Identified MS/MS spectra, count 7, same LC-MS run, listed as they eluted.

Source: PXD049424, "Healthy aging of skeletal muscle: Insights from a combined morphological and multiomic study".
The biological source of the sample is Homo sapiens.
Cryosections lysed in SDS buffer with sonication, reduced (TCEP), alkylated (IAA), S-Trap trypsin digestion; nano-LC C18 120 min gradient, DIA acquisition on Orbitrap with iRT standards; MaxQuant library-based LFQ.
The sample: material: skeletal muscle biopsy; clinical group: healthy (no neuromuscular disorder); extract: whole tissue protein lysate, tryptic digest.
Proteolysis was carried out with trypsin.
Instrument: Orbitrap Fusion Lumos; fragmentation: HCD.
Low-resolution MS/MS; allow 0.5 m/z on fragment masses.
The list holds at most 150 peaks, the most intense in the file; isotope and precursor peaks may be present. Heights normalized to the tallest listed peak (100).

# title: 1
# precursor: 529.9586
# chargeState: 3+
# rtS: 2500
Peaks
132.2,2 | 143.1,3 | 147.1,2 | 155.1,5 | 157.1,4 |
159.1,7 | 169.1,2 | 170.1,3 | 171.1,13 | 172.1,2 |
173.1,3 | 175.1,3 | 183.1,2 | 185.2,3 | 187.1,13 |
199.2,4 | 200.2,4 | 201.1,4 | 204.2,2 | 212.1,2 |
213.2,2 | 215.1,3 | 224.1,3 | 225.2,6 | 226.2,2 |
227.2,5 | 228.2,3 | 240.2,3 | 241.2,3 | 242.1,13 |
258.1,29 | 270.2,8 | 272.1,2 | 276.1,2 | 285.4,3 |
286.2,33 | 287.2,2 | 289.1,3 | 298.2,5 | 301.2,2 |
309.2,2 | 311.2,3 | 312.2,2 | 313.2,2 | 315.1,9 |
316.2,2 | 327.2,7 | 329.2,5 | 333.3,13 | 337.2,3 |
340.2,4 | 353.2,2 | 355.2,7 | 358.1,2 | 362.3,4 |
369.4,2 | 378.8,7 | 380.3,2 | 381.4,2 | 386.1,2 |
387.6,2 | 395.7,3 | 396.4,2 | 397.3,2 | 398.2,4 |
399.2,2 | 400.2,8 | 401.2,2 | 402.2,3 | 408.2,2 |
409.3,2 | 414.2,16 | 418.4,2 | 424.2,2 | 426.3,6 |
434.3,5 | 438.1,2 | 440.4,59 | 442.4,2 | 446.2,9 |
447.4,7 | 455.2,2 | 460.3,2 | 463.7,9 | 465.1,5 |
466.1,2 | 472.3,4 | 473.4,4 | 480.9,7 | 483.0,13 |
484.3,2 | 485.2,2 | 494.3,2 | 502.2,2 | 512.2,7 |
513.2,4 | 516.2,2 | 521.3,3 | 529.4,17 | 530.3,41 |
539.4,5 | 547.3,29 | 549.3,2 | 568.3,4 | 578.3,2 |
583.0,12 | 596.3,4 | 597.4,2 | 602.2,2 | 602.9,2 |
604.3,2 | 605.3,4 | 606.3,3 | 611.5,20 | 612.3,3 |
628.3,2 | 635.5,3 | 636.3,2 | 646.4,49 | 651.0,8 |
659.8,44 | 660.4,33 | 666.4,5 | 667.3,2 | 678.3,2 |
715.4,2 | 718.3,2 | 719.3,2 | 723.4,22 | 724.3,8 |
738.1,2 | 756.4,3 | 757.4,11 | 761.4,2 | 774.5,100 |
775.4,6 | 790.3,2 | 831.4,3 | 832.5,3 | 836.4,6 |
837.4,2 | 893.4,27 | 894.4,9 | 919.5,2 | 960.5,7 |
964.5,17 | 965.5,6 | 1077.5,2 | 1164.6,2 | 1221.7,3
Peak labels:
y1 +R	175.1
y3 +GP	329.2
y4 +A	400.2
y6 +HE	666.4
y7 +G	723.4
y8 +I	836.4
y9 +G	893.4
y10 +A	964.5
y10 2+	483.0
y11 +L	1077.5
y12 +S	1164.6
y12 2+	583.0
y13 +G	1221.7
y13 2+	611.5
y14 2+ +P	659.8
y14 3+	440.4
b2 +LG	171.1
b3 +V	270.2
b5 +PG	424.2
y1-H2O	157.1
y3-H2O	311.2
y14-H2O 2+	651.0
a3	242.1
y4 isotope	401.2
y6 isotope	667.3
y7 isotope	724.3
y8 isotope	837.4
y9 isotope	894.4
y10 isotope	965.5
Top candidate: LGVPGSLAGIGHEAGPR (confident, 99%)

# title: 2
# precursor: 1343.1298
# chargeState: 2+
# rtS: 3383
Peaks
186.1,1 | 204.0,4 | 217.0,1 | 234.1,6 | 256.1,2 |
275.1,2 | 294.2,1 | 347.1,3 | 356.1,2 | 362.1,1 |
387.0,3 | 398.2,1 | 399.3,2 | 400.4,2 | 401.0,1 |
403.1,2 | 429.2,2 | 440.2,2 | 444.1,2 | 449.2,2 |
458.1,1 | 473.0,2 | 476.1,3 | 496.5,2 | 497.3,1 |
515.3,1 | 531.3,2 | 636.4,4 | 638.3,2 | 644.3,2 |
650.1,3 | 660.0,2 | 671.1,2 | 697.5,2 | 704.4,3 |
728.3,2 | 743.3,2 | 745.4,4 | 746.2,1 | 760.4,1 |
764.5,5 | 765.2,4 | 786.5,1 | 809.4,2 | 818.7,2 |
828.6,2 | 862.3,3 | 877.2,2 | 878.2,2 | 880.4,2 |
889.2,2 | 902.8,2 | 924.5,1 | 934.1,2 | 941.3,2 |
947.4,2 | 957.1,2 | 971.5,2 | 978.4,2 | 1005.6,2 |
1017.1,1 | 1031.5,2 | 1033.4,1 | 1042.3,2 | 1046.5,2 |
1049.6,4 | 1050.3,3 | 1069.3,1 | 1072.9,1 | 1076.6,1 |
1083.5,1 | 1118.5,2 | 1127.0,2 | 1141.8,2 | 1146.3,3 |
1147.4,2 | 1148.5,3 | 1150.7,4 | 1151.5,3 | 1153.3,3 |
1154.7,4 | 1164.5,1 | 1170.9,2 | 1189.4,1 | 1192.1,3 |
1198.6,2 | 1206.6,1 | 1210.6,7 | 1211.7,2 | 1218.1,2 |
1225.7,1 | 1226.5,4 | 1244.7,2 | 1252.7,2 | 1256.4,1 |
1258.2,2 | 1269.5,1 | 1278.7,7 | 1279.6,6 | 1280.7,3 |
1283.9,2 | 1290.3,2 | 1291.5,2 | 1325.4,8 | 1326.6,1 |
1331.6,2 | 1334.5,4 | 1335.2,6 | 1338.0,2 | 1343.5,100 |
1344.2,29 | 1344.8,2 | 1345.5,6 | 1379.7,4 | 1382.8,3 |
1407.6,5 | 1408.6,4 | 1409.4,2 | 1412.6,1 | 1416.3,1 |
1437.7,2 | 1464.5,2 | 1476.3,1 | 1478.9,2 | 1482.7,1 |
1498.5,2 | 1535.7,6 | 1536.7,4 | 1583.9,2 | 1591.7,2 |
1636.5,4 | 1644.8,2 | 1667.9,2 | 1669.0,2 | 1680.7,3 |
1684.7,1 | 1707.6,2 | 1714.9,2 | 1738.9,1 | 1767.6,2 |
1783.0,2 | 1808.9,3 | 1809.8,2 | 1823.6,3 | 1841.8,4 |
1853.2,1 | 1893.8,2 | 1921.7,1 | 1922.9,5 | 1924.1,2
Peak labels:
y2 +SK	234.1
y5 +C(+57.02)EL	636.4
y6 +Q	764.5
y8 +TL	978.4
y9 +A	1049.6
y10 +T	1150.7
y12 +GA	1278.7
y16	1738.9
y21 2+	1154.7
b8	947.4
b9 +E	1076.6
b14	1535.7
b17 +TAT	1808.9
y9-H2O	1031.5
precursor-H2O 2+	1334.5
y10 isotope	1151.5
y12 isotope	1279.6
b14 isotope	1536.7
b17 isotope	1809.8
Top candidate: FTEGLRNEEAMEGATATLQC(+57.02)ELSK (confident, 99%)

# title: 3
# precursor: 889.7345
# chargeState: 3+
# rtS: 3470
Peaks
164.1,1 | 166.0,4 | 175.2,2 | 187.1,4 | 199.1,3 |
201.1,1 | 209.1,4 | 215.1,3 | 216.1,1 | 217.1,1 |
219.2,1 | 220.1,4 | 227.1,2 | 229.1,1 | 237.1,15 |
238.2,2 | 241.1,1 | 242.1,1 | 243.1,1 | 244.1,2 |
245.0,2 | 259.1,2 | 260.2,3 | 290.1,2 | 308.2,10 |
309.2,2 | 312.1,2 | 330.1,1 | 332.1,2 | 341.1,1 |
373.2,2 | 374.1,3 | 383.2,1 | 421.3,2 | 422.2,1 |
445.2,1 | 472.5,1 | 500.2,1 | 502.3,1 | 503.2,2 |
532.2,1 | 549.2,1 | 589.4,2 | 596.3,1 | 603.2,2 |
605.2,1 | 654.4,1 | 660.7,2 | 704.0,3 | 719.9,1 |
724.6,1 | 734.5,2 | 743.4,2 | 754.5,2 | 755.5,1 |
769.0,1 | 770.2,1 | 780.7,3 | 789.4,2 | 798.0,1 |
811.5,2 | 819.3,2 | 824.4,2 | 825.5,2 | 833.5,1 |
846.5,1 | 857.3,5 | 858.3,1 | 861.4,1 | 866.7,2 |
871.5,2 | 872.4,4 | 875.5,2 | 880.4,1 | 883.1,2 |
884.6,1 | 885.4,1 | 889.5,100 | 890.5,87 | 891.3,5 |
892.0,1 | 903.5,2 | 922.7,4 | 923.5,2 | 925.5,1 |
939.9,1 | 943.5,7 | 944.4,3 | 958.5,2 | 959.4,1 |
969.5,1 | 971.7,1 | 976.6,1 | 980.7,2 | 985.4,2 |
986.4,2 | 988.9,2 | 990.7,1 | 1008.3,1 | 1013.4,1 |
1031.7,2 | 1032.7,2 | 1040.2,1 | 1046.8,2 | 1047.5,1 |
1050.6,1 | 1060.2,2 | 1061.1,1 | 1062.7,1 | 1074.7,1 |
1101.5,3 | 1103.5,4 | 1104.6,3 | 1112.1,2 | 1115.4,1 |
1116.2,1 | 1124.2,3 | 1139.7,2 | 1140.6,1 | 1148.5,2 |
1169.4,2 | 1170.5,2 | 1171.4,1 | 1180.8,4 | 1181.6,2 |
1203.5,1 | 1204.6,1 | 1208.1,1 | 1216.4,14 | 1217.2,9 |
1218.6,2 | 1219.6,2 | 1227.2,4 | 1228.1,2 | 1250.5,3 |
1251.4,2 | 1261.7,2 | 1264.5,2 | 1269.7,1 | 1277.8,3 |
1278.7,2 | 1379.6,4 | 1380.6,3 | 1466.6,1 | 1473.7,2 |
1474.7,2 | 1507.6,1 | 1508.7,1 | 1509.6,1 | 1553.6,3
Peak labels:
y1 +R	175.2
y4 +QNW	603.2
y7 +PNE	943.5
y8 +C(+57.02)	1103.5
y9 +F	1250.5
y10 +E	1379.6
y11 +K	1507.6
y11 2+	754.5
y13 2+ +EL	875.5
y16 2+ +DQV	1046.8
y17 2+ +M	1112.1
y19 2+ +DD	1227.2
y20 2+ +T	1277.8
b2 +IT	215.1
b3 +D	330.1
b4 +D	445.2
b7 +MDQ	819.3
b9 +VE	1047.5
y7 isotope	944.4
y8 isotope	1104.6
y9 isotope	1251.4
y10 isotope	1380.6
y11 isotope	1508.7
Top candidate: ITDDMDQVELKEFC(+57.02)PNEQNWR (confident, 99%)

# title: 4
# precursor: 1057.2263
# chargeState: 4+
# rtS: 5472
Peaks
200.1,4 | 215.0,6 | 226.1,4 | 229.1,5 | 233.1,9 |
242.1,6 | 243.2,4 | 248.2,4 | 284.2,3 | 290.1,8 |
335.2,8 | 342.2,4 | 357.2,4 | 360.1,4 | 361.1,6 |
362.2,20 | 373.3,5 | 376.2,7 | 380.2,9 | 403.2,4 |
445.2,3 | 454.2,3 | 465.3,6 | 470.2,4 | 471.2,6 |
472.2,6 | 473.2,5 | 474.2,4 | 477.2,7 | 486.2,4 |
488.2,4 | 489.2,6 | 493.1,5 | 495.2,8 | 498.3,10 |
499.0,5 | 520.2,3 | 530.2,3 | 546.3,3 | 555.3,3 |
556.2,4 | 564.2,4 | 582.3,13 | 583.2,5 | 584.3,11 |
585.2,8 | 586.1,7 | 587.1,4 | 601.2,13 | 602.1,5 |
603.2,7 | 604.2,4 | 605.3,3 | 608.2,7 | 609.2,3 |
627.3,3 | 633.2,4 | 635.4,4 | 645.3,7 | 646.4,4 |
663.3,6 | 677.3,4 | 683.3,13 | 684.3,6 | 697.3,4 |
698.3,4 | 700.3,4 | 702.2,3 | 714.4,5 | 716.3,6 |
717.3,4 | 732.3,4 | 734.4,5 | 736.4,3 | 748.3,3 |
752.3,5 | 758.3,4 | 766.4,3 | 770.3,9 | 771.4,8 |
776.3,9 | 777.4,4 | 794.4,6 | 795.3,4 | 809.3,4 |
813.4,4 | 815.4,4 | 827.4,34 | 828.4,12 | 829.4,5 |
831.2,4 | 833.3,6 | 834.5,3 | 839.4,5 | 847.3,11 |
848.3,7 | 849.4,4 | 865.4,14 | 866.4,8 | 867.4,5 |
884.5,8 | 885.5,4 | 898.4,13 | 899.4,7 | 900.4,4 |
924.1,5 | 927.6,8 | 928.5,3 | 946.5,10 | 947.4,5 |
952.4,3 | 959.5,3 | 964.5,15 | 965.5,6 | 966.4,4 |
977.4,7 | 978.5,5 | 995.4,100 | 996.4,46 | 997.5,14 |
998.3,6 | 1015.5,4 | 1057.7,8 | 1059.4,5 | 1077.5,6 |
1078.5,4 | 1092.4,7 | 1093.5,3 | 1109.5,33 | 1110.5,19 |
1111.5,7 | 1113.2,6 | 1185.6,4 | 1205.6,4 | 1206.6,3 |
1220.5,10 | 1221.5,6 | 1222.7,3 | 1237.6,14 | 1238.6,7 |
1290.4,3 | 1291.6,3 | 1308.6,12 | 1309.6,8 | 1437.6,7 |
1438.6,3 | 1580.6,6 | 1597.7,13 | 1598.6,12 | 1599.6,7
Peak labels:
y2 +TK	248.2
y3 +S	335.2
y4 +C(+57.02)	495.2
y5 +S	582.3
y6 +T	683.3
y7 +S	770.3
y8 +G	827.4
y9 +A	898.4
y10 +P	995.4
y10 2+	498.3
y11 +N	1109.5
y12 +Q	1237.6
y13 +A	1308.6
y14 +E	1437.6
y15 +C(+57.02)	1597.7
b2 +MT	233.1
b3 +F	380.2
b5 +ID	608.2
b7 +SV	794.4
b8 +A	865.4
b9 +V	964.5
b10 +I	1077.5
b11 +Q	1205.6
y4-H2O	477.2
y5-H2O	564.2
y7-H2O	752.3
y8-H2O	809.3
y10-H2O	977.4
y12-NH3	1220.5
b3-H2O	362.2
b6-H2O	677.3
b7-H2O	776.3
b8-H2O	847.3
b9-H2O	946.5
y5 isotope	583.2
b5 isotope	609.2
y6 isotope	684.3
b7-H2O isotope	777.4
b7 isotope	795.3
y8 isotope	828.4
b8-H2O isotope	848.3
b8 isotope	866.4
y9 isotope	899.4
b9-H2O isotope	947.4
b9 isotope	965.5
y10 isotope	996.4
b10 isotope	1078.5
y11 isotope	1110.5
b11 isotope	1206.6
y12-NH3 isotope	1221.5
y12 isotope	1238.6
y13 isotope	1309.6
y14 isotope	1438.6
y15 isotope	1598.6
Top candidate: MTFIDSVAVIQMNNLSTEDSGDFIC(+57.02)EAQNPAGSTSC(+57.02)STK (confident, 99%)

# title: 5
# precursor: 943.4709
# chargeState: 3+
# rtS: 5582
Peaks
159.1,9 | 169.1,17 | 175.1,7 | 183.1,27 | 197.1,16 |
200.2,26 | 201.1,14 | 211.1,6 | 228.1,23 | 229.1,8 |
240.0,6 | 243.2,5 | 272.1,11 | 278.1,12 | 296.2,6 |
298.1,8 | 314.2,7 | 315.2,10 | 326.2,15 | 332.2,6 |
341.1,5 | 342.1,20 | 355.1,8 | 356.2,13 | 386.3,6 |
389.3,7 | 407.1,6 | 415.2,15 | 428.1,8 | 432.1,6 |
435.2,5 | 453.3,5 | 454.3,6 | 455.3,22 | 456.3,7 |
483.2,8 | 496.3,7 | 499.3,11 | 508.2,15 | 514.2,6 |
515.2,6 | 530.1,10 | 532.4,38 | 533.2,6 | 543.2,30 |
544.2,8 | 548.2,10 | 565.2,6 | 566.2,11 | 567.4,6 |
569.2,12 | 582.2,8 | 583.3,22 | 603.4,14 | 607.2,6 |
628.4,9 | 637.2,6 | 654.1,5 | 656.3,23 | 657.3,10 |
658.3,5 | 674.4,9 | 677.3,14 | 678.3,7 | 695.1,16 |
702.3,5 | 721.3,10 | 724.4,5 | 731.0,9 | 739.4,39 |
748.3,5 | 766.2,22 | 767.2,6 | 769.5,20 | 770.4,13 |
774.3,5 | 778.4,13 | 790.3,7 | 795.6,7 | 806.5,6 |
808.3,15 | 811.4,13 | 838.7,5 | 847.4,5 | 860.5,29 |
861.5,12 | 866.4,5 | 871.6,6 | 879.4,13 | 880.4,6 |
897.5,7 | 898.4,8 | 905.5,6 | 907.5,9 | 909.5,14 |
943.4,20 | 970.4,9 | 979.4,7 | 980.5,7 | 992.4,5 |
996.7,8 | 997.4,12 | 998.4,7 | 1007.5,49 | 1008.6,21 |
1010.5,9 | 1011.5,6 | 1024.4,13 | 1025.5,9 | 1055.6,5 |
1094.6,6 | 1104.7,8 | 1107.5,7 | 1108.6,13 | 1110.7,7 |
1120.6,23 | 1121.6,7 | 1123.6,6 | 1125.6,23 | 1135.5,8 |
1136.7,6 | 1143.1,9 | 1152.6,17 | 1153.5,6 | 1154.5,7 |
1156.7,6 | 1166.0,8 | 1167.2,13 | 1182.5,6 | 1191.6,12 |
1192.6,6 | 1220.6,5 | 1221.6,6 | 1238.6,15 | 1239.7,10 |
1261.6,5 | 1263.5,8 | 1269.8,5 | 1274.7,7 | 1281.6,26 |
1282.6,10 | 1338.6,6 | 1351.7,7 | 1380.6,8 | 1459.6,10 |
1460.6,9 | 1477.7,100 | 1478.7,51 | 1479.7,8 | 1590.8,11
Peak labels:
y2 +MK	278.1
y4 +TE	508.2
y5 +V	607.2
y6 +N	721.3
y7 +S	808.3
y8 +T	909.5
y9 +D	1024.4
y10 +Q	1152.6
y11 +E	1281.6
y12 +V	1380.6
y13 +P	1477.7
y13 2+	739.4
y14 +L	1590.8
y19 2+	1123.6
b2 +NI	228.1
b3 +N	342.1
b4 +L	455.3
b5 +Q	583.3
b7 +PM	811.4
b8 +W	997.4
b9 +Q	1125.6
b10 +L	1238.6
b11 +L	1351.7
y9-NH3	1007.5
y10-NH3	1135.5
y13-H2O	1459.6
b2-NH3	211.1
b8-H2O	979.4
b8-NH3	980.5
b9-H2O	1107.5
b9-NH3	1108.6
b10-H2O	1220.6
b10-NH3	1221.6
a2	200.2
a3	314.2
immonium W	159.1
b4 isotope	456.3
b8 isotope	998.4
y9-NH3 isotope	1008.6
y9 isotope	1025.5
y10-NH3 isotope	1136.7
y10 isotope	1153.5
b10 isotope	1239.7
y11 isotope	1282.6
y13-H2O isotope	1460.6
y13 isotope	1478.7
Top candidate: NINLQPMWQLLPVEQDTSNVTEMK (confident, 99%)

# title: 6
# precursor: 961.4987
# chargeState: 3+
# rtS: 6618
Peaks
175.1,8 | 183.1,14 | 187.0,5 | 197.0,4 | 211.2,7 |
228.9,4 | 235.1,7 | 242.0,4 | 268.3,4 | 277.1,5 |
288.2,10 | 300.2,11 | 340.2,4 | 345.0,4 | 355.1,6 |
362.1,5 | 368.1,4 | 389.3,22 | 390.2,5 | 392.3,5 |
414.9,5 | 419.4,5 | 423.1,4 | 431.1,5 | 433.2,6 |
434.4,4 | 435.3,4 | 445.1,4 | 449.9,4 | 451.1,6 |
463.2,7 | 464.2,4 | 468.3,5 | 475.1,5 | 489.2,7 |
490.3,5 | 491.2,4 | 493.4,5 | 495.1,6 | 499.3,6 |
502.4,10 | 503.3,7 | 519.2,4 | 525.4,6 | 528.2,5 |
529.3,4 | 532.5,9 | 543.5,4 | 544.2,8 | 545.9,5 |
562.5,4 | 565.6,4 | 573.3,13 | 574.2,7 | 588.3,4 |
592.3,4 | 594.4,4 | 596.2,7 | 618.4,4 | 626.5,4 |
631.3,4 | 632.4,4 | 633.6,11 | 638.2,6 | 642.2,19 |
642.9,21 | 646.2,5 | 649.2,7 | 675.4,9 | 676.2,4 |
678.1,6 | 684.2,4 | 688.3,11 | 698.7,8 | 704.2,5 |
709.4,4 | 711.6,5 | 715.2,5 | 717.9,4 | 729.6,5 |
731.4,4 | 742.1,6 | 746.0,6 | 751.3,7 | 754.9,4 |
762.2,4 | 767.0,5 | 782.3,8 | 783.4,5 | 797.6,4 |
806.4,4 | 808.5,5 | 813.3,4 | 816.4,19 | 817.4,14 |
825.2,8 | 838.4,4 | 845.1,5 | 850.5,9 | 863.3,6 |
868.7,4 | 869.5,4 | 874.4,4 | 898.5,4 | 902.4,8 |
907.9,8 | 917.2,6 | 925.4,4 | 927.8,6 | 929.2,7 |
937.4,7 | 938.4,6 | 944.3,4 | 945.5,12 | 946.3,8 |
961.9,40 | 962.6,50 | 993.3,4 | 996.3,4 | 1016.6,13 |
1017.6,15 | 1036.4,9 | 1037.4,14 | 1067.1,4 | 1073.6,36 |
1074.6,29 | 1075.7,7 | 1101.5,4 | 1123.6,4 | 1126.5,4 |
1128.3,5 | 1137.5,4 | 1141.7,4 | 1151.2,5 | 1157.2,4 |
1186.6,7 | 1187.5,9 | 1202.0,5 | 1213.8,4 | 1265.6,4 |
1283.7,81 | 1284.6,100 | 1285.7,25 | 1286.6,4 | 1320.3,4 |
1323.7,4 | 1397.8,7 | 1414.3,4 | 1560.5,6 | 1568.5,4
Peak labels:
y1 +R	175.1
y2 +L	288.2
y3 +T	389.3
y4 +I	502.4
y5 +A	573.3
y7 +QD	816.4
y8 +E	945.5
y9 +A	1016.6
y10 +G	1073.6
y11 +L	1186.6
y12 +P	1283.7
y13 2+ +L	698.7
b2 +GE	187.0
b3 +I	300.2
b6 +FDI	675.4
b7 +Y	838.4
b8 +V	937.4
b12	1323.7
b5-H2O	544.2
y3 isotope	390.2
b6 isotope	676.2
y8 isotope	946.3
y10 isotope	1074.6
Top candidate: GEIFDIYVVTADYLPLGAEQDAITLR (confident, 99%)

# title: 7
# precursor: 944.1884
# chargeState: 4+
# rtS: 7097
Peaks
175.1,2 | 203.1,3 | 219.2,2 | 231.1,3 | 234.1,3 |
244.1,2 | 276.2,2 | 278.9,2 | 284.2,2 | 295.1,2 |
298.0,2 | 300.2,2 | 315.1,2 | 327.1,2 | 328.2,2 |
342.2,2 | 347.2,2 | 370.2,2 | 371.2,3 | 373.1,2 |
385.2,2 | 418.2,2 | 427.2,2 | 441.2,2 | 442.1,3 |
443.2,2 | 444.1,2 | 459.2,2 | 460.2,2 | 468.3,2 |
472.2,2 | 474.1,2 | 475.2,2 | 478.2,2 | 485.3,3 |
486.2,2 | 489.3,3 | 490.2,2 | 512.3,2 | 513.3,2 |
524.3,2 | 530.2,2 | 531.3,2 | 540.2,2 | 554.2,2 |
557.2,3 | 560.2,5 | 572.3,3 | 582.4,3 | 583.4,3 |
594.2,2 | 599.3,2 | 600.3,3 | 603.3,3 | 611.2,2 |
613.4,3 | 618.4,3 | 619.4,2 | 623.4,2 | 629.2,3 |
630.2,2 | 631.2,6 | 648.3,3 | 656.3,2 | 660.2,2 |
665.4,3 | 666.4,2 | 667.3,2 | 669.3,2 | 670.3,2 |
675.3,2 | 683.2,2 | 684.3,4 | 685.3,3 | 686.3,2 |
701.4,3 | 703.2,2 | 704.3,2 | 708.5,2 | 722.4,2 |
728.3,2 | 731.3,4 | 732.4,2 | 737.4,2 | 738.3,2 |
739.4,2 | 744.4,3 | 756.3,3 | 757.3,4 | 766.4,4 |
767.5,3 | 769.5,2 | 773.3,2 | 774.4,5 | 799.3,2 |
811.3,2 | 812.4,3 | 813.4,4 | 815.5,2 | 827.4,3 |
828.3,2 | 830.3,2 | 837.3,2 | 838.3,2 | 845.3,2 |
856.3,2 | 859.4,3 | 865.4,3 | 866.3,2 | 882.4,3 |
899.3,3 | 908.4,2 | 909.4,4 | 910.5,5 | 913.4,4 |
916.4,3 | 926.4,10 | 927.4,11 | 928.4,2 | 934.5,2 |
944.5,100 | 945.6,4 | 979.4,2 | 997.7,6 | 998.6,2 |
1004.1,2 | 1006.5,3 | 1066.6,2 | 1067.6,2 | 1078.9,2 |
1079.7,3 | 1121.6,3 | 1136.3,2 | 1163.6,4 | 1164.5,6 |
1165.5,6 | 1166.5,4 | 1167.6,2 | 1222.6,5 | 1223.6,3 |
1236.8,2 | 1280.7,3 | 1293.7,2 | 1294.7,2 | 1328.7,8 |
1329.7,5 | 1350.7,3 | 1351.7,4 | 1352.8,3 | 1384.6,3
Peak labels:
y2 +SK	234.1
y3 +I	347.2
y4 +A	418.2
y5 +A	489.3
y6 +E	618.4
y7 +I	731.3
y8 +Q	859.4
y9 +F	1006.5
y10 +D	1121.6
y11 +T	1222.6
y12 +A	1293.7
y13 +G	1350.7
b2 +MV	231.1
b4 +ML	475.2
b5 +Q	603.3
b6 +Y	766.4
b7 +V	865.4
a2	203.1
y6 isotope	619.4
y7 isotope	732.4
y11 isotope	1223.6
y12 isotope	1294.7
Top candidate: MVMLQYVTESMAYMVSANMDQGATDFQIEAAISK (confident, 99%)